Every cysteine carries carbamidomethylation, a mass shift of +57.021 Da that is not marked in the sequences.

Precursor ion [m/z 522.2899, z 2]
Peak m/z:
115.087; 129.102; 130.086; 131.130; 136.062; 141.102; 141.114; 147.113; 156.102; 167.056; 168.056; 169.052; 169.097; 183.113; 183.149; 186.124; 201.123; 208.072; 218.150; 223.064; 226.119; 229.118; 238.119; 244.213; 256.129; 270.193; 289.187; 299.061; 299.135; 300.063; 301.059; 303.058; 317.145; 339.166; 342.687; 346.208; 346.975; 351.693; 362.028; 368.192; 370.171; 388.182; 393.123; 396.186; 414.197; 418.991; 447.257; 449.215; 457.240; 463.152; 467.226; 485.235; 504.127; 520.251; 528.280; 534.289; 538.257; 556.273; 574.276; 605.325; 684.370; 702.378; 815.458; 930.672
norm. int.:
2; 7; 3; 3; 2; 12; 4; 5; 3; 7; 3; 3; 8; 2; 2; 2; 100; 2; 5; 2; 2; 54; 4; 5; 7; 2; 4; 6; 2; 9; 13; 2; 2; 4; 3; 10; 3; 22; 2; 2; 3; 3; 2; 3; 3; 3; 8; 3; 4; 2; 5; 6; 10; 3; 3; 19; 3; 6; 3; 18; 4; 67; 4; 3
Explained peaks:
147.113,y1 +K
218.150,y2 +A
289.187,y3 +A
346.208,y4 +G
447.257,y5 +T
534.289,y6 +S
605.325,y7 +A
702.378,y8 +P
351.693,y8^2+
815.458,y9 +I
229.118,b2 +N(deam)I
129.102,y1-H2O
130.086,y1-NH3
684.370,y8-H2O
342.687,y8-H2O^2+
201.123,a2
141.102,int(PA-CO)
169.097,int(PA)
238.119,int(PAS-H2O)
256.129,int(PAS)
317.145,int(ASTG)
414.197,int(PASTG)
485.235,int(PASTGA)
Candidate: N(deam)IIPASTGAAK
Confidence: almost certain, 99%
Modifications: deamidation on N1 | Chemical formula: C45H78N12O16 | Calculated monoisotopic mass: 1042.5659 Da | Matched intensity: 72%

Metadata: The material is from Homo sapiens. Conditions of this sample: material: primary macrophages; treatment: uninfected; time: 6 h; extract: phosphopeptide enrichment (iron affinity); method: Q Exactive positive DDA top10 HCD, 110 min gradient. The fragments were produced by HCD.